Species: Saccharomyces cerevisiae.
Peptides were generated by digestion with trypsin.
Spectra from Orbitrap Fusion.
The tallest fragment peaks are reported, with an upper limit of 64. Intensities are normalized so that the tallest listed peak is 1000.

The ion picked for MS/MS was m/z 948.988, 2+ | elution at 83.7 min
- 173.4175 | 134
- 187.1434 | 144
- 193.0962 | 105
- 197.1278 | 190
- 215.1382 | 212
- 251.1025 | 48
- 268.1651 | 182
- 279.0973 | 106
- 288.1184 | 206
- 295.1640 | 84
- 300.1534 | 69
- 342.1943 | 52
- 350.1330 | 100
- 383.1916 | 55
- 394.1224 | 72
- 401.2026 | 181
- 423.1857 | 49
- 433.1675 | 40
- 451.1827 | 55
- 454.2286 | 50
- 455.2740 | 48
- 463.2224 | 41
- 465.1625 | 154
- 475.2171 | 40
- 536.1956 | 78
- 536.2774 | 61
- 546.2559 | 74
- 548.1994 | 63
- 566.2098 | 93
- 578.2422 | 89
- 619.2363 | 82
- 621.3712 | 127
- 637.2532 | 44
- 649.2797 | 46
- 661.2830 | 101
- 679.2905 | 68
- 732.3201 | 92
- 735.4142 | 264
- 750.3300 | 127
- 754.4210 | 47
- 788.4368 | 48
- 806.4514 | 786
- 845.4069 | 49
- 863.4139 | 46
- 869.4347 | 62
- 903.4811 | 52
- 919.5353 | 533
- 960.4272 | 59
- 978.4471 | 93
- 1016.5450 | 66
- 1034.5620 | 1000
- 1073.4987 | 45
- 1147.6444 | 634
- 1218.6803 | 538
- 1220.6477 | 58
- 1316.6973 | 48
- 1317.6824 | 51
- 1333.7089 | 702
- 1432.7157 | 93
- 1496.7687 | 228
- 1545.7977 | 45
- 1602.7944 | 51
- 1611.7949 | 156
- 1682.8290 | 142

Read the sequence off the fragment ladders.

Precursor m/z 948.988 at 2+ works out to 1895.961 Da neutral mass.

y ions in order from the C-terminus, measured from water plus a proton (19.018):
y2 295.1640: +276.1462 = a gap that could be L/I + Y
y(n) 621.3712: +326.2072 = a stretch that the mass alone does not identify
y(n) 735.4142: +114.0430 = N
y(n) 806.4514: +71.0372 = A
y(n) 919.5353: +113.0839 = L/I
y(n) 1034.5620: +115.0267 = D
y(n) 1147.6444: +113.0824 = L/I
y(n) 1218.6803: +71.0359 = A
y(n) 1333.7089: +115.0286 = D
y(n) 1496.7687: +163.0598 = Y
y(n) 1611.7949: +115.0262 = D
y(n) 1682.8290: +71.0341 = A
MH+ - last y ion: 214.14 = a gap that could be L/I + T

b ladder (N-terminus first), start = proton (1.007):
b2 215.1382: +214.1309 = a gap that could be L/I + T
b(n) 401.2026: +186.0644 = a gap that could be W, or A + D, or E + G
b(n) 679.2905: +278.0879 = a gap that could be D + Y, or M + M(+15.99)
b(n) 750.3300: +71.0395 = A
b(n) 863.4139: +113.0839 = L/I
b(n) 978.4471: +115.0332 = D
b(n) 1432.7157: +454.2686 = a stretch that the mass alone does not identify
b(n) 1545.7977: +113.0820 = L/I
The whole peptide (MH+ - H2O) lies 333.16 above the last b ion, matching a gap that could be F + W

From b 1432.7157, y 621.3712 and the neutral mass: 156.11 = R
From b 1545.7977, y 295.1640 and the neutral mass: 57.01 = G

So far the sequence reads (214.1309 Da)ADYDALDLANRLG(276.1462 Da), with masses in place of the unread parts. L stands for leucine or isoleucine, which have the same mass.

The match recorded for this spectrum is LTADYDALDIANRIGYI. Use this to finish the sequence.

LT weighs 214.132, for the gap of 214.1309.
YI weighs 276.147, for the gap of 276.1462.
Calculated mass 1895.963 Da; observed 1895.961 Da.

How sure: near certain
Explained peaks: a2 187.1434, b2-H2O 197.1278, b2 215.1382, internal DY-CO 251.1025, b3-H2O 268.1651, internal DY 279.0973, internal TAD 288.1184, y2 295.1640, internal DAL 300.1534, internal ADY 350.1330, b4-H2O 383.1916, internal DYD 394.1224, b4 401.2026, internal TADY 451.1827, internal IANR 455.2740, internal ADYD 465.1625, b5-H2O 546.2559, y5 621.3712, b6-H2O 661.2830, b6 679.2905, b7-H2O 732.3201, y6 735.4142, b7 750.3300, y7 806.4514, b8-H2O 845.4069, b8 863.4139, y8 919.5353, b9-H2O 960.4272, b9 978.4471, y9-H2O 1016.5450, y9 1034.5620, y10 1147.6444, y11 1218.6803, y12-NH3 1316.6973, y12 1333.7089, b13 1432.7157, y13 1496.7687, b14 1545.7977, b15 1602.7944, y14 1611.7949, y15 1682.8290